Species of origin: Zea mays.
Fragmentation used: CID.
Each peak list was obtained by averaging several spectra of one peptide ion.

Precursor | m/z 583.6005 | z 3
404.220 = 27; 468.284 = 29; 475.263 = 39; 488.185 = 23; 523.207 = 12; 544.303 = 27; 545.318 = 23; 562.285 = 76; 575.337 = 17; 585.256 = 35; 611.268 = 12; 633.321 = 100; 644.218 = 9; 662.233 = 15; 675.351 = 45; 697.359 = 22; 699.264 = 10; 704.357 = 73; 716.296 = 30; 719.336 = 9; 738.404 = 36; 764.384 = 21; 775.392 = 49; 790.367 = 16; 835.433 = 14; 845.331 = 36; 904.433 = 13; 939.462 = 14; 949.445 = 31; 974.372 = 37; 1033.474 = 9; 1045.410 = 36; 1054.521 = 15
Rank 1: PSQTGNMEEAAASAAASR
Estimated probability: 99%
PTMs: none
Backbone bonds with an ion: 8 of 17
Peak identities: 404.220 is y4, 562.285 is y6, 585.256 is b6, 633.321 is y7, 699.264 is b7-NH3, 704.357 is y8, 716.296 is b7, 775.392 is y9, 845.331 is b8, 904.433 is y10, 974.372 is b9, 1033.474 is y11, 1045.410 is b10